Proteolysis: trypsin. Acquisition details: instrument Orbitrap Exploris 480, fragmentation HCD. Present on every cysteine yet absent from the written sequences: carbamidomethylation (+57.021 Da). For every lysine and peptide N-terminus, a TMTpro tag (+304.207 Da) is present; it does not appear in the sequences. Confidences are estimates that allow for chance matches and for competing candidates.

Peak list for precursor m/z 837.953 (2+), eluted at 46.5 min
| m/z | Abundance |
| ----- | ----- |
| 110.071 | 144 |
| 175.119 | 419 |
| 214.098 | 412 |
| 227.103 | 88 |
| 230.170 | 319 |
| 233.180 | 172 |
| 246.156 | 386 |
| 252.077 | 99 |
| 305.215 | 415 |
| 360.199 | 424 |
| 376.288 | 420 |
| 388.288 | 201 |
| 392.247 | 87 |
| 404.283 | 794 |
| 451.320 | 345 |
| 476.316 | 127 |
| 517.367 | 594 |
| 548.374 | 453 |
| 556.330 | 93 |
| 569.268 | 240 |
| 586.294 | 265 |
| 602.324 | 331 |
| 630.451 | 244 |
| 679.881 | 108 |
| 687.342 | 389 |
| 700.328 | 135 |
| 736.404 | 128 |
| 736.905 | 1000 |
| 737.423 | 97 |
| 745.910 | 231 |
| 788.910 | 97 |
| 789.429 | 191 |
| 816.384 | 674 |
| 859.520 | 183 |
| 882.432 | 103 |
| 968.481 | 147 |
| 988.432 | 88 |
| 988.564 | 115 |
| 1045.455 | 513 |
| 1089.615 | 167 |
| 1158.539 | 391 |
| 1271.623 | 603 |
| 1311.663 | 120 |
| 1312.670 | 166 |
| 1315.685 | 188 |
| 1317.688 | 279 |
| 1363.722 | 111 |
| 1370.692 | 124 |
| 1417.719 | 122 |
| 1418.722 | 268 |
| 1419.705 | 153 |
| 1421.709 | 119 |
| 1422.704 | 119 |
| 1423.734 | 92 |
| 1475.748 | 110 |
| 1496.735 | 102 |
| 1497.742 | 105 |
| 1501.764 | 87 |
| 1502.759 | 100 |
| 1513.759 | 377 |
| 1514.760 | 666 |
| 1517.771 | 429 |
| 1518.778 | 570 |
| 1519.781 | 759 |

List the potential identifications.
  VLIGGDETPEGQR (confidence 99%)

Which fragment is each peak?
175.119 is y1, 305.215 is whole tag, 360.199 is y3, 376.288 is a1, 404.283 is b1, 517.367 is b2, 569.268 is y5-17, 586.294 is y5, 630.451 is b3, 687.342 is y6, 816.384 is y7, 859.520 is b6, 988.432 is y9, 988.564 is b7, 1045.455 is y10, 1089.615 is b8, 1158.539 is y11, 1271.623 is y12

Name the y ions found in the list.
y1, y3, y5, y6, y7, y9, y10, y11 and y12.

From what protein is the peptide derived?
UDP-glucose 6-dehydrogenase (UGDH, O60701), residues 178 to 190.